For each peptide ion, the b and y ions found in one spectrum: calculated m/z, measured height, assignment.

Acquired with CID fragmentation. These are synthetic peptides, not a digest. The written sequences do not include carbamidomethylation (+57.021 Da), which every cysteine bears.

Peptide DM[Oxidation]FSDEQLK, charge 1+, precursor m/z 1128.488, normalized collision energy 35
[388.255,6] <y3>
[517.298,30] <y4>
[612.197,6] <b5>
[632.325,3] <y5>
[719.357,9] <y6>
[741.240,9] <b6>
[866.425,22] <y7>
[869.298,22] <b7>
[982.382,29] <b8>
[1013.461,100] <y8>

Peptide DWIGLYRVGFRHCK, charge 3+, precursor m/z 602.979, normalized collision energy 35
[302.114,20] <b2>
[307.143,1] <y2>
[374.190,1] <y5^2>
[402.700,1] <y6^2>
[415.198,2] <b3>
[444.202,1] <y3>
[452.235,1] <y7^2>
[452.737,1] <b7^2>
[472.219,3] <b4>
[530.285,2] <y8^2>
[530.782,2] <b9^2>
[585.303,8] <b5>
[604.317,1] <b10^2>
[611.817,6] <y9^2>
[668.359,4] <y10^2>
[682.367,1] <b11^2>
[696.870,65] <y11^2>
[747.372,1] <y5>
[748.366,1] <b6>
[750.897,5] <b12^2>
[753.412,100] <y12^2>
[804.393,1] <y6>
[830.912,5] <b13^2>
[846.451,1] <y13^2>
[903.462,1] <y7>
[904.468,1] <b7>
[1003.536,1] <b8>
[1059.563,1] <y8>
[1060.557,1] <b9>
[1207.626,1] <b10>
[1363.727,1] <b11>

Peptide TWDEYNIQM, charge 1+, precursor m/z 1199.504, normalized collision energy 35
[391.201,1] <y3>
[403.161,2] <b3>
[505.244,3] <y4>
[532.204,4] <b4>
[668.307,6] <y5>
[695.267,5] <b5>
[797.350,2] <y6>
[809.310,12] <b6>
[912.377,5] <y7>
[922.394,100] <b7>
[1050.453,37] <b8>
[1098.456,1] <y8>

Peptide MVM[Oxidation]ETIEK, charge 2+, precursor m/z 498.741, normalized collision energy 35
[147.113,1] <y1>
[231.116,19] <b2>
[276.155,3] <y2>
[310.169,1] <y5^2>
[378.152,9] <b3>
[383.686,8] <y6^2>
[389.239,3] <y3>
[433.220,16] <y7^2>
[490.287,19] <y4>
[507.194,1] <b4>
[608.242,2] <b5>
[619.330,19] <y5>
[721.326,2] <b6>
[766.365,100] <y6>
[850.369,5] <b7>
[865.434,14] <y7>

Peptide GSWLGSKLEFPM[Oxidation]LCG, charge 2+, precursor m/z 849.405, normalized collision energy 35
[236.070,1] <y2>
[331.140,2] <b3>
[349.154,2] <y3>
[415.232,1] <b8^2>
[444.224,2] <b4>
[496.189,2] <y4>
[501.246,1] <b5>
[553.287,1] <b10^2>
[555.770,1] <y9^2>
[588.278,2] <b6>
[593.242,91] <y5>
[599.286,1] <y10^2>
[627.797,1] <y11^2>
[675.332,3] <b12^2>
[684.339,4] <y12^2>
[716.373,4] <b7>
[731.874,6] <b13^2>
[740.311,54] <y6>
[777.378,3] <y13^2>
[811.889,27] <b14^2>
[820.894,6] <y14^2>
[829.457,8] <b8>
[869.353,2] <y7>
[958.499,49] <b9>
[982.437,7] <y8>
[1105.568,100] <b10>
[1110.532,4] <y9>
[1197.564,3] <y10>
[1202.620,1] <b11>
[1254.586,13] <y11>
[1349.656,4] <b12>
[1367.670,2] <y12>
[1462.740,9] <b13>
[1553.749,1] <y13>

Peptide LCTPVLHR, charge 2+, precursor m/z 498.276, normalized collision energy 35
[175.119,9] <y1>
[262.669,1] <y4^2>
[274.122,30] <b2>
[311.195,8] <y5^2>
[312.178,8] <y2>
[361.719,34] <y6^2>
[375.170,23] <b3>
[411.221,6] <b7^2>
[425.262,13] <y3>
[441.734,20] <y7^2>
[472.222,9] <b4>
[524.330,5] <y4>
[571.291,1] <b5>
[621.383,100] <y5>
[684.375,3] <b6>
[722.431,91] <y6>
[821.434,8] <b7>
[882.461,3] <y7>

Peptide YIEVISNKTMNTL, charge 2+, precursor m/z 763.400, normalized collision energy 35
[233.150,4] <y2>
[277.155,7] <b2>
[347.193,6] <y3>
[406.197,15] <b3>
[411.213,1] <y7^2>
[474.263,1] <b8^2>
[478.233,4] <y4>
[505.266,30] <b4>
[511.271,1] <y9^2>
[579.281,7] <y5>
[590.308,7] <b10^2>
[618.350,27] <b5>
[625.326,5] <y11^2>
[647.329,12] <b11^2>
[697.853,100] <b12^2>
[705.382,9] <b6>
[707.376,11] <y6>
[819.425,3] <b7>
[821.419,14] <y7>
[908.451,52] <y8>
[947.520,11] <b8>
[1021.535,29] <y9>
[1048.567,14] <b9>
[1120.603,10] <y10>
[1179.608,27] <b10>
[1249.646,9] <y11>
[1293.651,16] <b11>
[1362.730,1] <y12>
[1394.698,1] <b12>

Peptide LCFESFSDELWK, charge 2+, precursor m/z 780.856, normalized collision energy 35
[274.122,19] <b2>
[333.192,11] <y2>
[389.193,1] <y6^2>
[421.190,9] <b3>
[446.276,7] <y3>
[462.727,1] <y7^2>
[506.243,1] <y8^2>
[550.233,13] <b4>
[575.319,17] <y4>
[637.265,5] <b5>
[644.298,3] <y10^2>
[690.346,14] <y5>
[724.314,15] <y11^2>
[777.378,1] <y6>
[784.333,1] <b6>
[871.365,2] <b7>
[924.446,33] <y7>
[986.392,5] <b8>
[1011.478,62] <y8>
[1115.435,5] <b9>
[1140.521,37] <y9>
[1228.519,8] <b10>
[1287.589,100] <y10>
[1414.598,10] <b11>
[1447.620,1] <y11>

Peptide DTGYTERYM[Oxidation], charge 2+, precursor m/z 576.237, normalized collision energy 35
[166.053,3] <y1>
[217.082,10] <b2>
[274.103,7] <b3>
[329.117,16] <y2>
[358.158,2] <y5^2>
[412.183,1] <b7^2>
[437.167,24] <b4>
[439.689,3] <y6^2>
[468.200,20] <y7^2>
[485.218,20] <y3>
[493.714,5] <b8^2>
[518.724,8] <y8^2>
[538.214,22] <b5>
[614.260,34] <y4>
[667.257,7] <b6>
[715.308,100] <y5>
[823.358,20] <b7>
[878.371,12] <y6>
[935.393,32] <y7>
[986.421,19] <b8>
[1036.440,1] <y8>

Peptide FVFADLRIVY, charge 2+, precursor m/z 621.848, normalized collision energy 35
[182.081,9] <y1>
[247.144,24] <b2>
[281.150,20] <y2>
[332.213,1] <y5^2>
[394.213,15] <b3>
[394.234,15] <y3>
[425.235,10] <b7^2>
[425.245,10] <y7^2>
[465.250,8] <b4>
[481.777,54] <b8^2>
[498.779,29] <y8^2>
[531.311,100] <b9^2>
[548.313,1] <y9^2>
[550.335,13] <y4>
[580.277,9] <b5>
[663.419,14] <y5>
[693.361,7] <b6>
[778.446,26] <y6>
[849.462,41] <b7>
[849.483,41] <y7>
[962.546,83] <b8>
[996.551,77] <y8>
[1061.614,52] <b9>
[1095.620,1] <y9>

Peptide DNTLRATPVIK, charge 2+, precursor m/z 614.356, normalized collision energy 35
[230.077,1] <b2>
[260.197,14] <y2>
[279.186,1] <y5^2>
[331.125,1] <b3>
[336.177,1] <b6^2>
[359.265,1] <y3>
[386.701,1] <b7^2>
[392.756,1] <y7^2>
[435.227,8] <b8^2>
[444.209,1] <b4>
[449.298,2] <y8^2>
[456.318,17] <y4>
[484.762,6] <b9^2>
[499.821,2] <y9^2>
[541.304,4] <b10^2>
[556.843,100] <y10^2>
[557.366,100] <y5>
[600.310,4] <b5>
[628.403,3] <y6>
[671.347,2] <b6>
[772.395,26] <b7>
[784.504,2] <y7>
[869.448,1] <b8>
[897.588,1] <y8>
[968.516,77] <b9>
[998.636,1] <y9>
[1081.600,55] <b10>

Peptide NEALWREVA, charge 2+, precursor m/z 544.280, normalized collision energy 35
[189.123,5] <y2>
[237.637,1] <y4^2>
[244.093,12] <b2>
[315.130,20] <b3>
[318.166,2] <y3>
[385.701,2] <b6^2>
[387.219,1] <y6^2>
[422.737,1] <y7^2>
[428.214,20] <b4>
[450.222,16] <b7^2>
[474.267,11] <y4>
[487.259,4] <y8^2>
[499.756,100] <b8^2>
[614.293,4] <b5>
[660.346,33] <y5>
[770.394,9] <b6>
[773.430,15] <y6>
[844.468,19] <y7>
[899.437,20] <b7>
[973.510,1] <y8>
[998.505,2] <b8>

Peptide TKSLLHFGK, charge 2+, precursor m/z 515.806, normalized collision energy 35
[147.113,2] <y1>
[204.134,8] <y2>
[230.150,20] <b2>
[272.179,1] <b5^2>
[301.176,1] <y5^2>
[317.182,5] <b3>
[351.203,13] <y3>
[401.235,4] <y7^2>
[414.242,2] <b7^2>
[430.266,7] <b4>
[442.753,5] <b8^2>
[465.282,10] <y8^2>
[488.262,33] <y4>
[543.350,7] <b5>
[601.346,13] <y5>
[680.409,12] <b6>
[714.430,14] <y6>
[801.462,100] <y7>
[827.477,9] <b7>
[884.499,16] <b8>
[929.557,1] <y8>

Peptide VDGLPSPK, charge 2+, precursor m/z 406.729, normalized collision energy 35
[147.113,1] <y1>
[215.103,33] <b2>
[244.166,3] <y2>
[271.171,1] <y5^2>
[272.124,6] <b3>
[299.682,1] <y6^2>
[331.198,3] <y3>
[357.195,18] <y7^2>
[385.208,26] <b4>
[428.250,100] <y4>
[482.261,1] <b5>
[541.334,2] <y5>
[569.293,1] <b6>
[598.356,78] <y6>
[666.346,1] <b7>
[713.383,17] <y7>